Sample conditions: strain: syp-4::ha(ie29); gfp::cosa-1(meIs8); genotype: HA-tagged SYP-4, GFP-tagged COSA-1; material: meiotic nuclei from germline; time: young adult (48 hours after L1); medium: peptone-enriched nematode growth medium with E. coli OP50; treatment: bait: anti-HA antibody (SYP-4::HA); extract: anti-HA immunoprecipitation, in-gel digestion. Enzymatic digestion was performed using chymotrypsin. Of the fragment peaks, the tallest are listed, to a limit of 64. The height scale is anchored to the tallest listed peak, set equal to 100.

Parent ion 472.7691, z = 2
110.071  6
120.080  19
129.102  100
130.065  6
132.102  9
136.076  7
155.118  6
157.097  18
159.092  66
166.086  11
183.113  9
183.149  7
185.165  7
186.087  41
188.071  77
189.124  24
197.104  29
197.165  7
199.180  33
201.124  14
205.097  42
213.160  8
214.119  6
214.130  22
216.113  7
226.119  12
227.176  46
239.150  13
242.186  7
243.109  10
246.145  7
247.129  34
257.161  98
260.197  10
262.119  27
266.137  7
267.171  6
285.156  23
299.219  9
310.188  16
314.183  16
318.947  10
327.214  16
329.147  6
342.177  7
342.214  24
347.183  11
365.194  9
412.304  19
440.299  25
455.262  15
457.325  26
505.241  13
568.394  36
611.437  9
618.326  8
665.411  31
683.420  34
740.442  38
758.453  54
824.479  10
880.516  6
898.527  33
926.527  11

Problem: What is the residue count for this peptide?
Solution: It has 8 residues.

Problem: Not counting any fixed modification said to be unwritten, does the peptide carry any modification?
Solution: None to report.

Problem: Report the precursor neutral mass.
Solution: Taking the proton mass 1.00728 off the m/z and then multiplying by 2 gives 943.524 Da.

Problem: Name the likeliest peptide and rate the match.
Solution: GRIIKDGW (confidence 0.99)

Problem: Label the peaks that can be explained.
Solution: Imm-W 159.092, b2-NH3 197.104, y1 205.097, b2 214.130, y2 262.119, a3 299.219, b3-NH3 310.188, b3 327.214, b6 2+ 342.214, a4 412.304, b4 440.299, y4 505.241, b5 568.394, y5 618.326, b6-H2O 665.411, b6 683.420, b7 740.442

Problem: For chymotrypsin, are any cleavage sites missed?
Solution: There are none.

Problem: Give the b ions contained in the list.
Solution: b2, b3, b4, b5, b6 and b7.